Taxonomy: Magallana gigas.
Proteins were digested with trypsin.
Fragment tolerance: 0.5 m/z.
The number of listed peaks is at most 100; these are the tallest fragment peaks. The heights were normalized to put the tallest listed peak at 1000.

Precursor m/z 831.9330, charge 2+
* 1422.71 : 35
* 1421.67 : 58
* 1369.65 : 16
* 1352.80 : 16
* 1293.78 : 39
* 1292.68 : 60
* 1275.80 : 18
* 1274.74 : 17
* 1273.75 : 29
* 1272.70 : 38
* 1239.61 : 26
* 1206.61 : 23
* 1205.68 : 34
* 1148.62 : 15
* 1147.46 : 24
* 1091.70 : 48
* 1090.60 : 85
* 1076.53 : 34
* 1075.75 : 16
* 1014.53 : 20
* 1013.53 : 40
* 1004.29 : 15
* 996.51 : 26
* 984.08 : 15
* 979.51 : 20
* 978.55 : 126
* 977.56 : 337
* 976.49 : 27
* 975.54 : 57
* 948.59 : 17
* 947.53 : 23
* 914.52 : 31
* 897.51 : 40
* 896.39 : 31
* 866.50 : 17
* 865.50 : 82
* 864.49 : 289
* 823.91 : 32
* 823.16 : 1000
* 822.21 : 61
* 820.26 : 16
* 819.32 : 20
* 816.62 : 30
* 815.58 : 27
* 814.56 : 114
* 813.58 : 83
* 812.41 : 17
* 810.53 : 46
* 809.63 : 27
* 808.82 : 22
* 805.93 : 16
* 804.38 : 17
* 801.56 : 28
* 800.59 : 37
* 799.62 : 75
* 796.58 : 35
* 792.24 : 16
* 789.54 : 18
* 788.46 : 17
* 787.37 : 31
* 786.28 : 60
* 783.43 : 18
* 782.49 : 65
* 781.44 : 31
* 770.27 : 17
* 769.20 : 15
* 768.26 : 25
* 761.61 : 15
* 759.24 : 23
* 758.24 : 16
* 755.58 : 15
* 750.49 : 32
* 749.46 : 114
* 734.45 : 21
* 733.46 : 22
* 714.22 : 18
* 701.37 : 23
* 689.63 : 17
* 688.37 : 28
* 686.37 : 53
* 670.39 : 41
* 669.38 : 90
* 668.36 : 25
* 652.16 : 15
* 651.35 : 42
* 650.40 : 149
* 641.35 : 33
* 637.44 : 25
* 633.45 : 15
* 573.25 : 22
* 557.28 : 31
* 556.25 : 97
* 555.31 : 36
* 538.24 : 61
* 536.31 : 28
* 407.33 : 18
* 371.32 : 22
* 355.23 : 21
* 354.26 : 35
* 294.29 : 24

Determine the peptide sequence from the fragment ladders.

With a charge of 2+, the precursor at m/z 831.9330 amounts to 1661.851 Da as a neutral molecule.

y fragments, read from the C-terminus, starting with one water and one proton (19.018):
y2 294.29: +275.27 = maybe F + K/Q, or K/Q + M(+15.99); order not shown
y3 407.33: +113.04 = L/I
y4 536.31: +128.98 = E
y5 650.40: +114.09 = N
y6 749.46: +99.06 = V
y7 864.49: +115.03 = D
y8 977.56: +113.07 = L/I
y9 1090.60: +113.04 = L/I
y10 1205.68: +115.08 = D
y11 1292.68: +87.00 = S
y12 1421.67: +128.99 = E
Spacing between the final y ion and MH+: 241.19 = maybe K/Q + L/I; order not shown

Starting from a proton (1.007), the b series reads from the N-terminus:
b 371.32: +370.31 = a stretch of undetermined residues
b 573.25: +201.93 = maybe A + M, or C + V, or D + S, or T + T; order not shown
b 686.37: +113.12 = L/I
b 914.52: +228.15 = maybe D + L/I, or E + V, or M + P, or N + N; order not shown
b 1013.53: +99.01 = V

Combined: [241.19]ESDLLDVNEL[275.27]. These steps give only the mass of each gap. Read L as L or I.

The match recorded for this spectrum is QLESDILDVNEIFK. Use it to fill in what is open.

241.19 = QL (calculated 241.143)
275.27 = FK (calculated 275.163)
Calculated mass 1661.851 Da; observed 1661.851 Da.

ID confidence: 99%
Labelled peaks: 294.29 y2 | 354.26 b3-NH3 | 371.32 b3 | 407.33 y3 | 536.31 y4 | 555.31 b5-H2O | 556.25 b5-NH3 | 557.28 b5-NH3 isotope | 573.25 b5 | 650.40 y5 | 651.35 y5 isotope | 668.36 b6-H2O | 669.38 b6-NH3 | 670.39 b6-NH3 isotope | 686.37 b6 | 749.46 y6 | 750.49 y6 isotope | 781.44 b7-H2O | 782.49 b7-NH3 | 783.43 b7-NH3 isotope | 823.16 precursor-H2O^2+ | 864.49 y7 | 865.50 y7 isotope | 896.39 b8-H2O | 897.51 b8-NH3 | 914.52 b8 | 977.56 y8 | 978.55 y8 isotope | 996.51 b9-NH3 | 1013.53 b9 | 1014.53 b9 isotope | 1090.60 y9 | 1091.70 y9 isotope | 1205.68 y10 | 1206.61 y10 isotope | 1239.61 b11-NH3 | 1292.68 y11 | 1293.78 y11 isotope | 1421.67 y12 | 1422.71 y12 isotope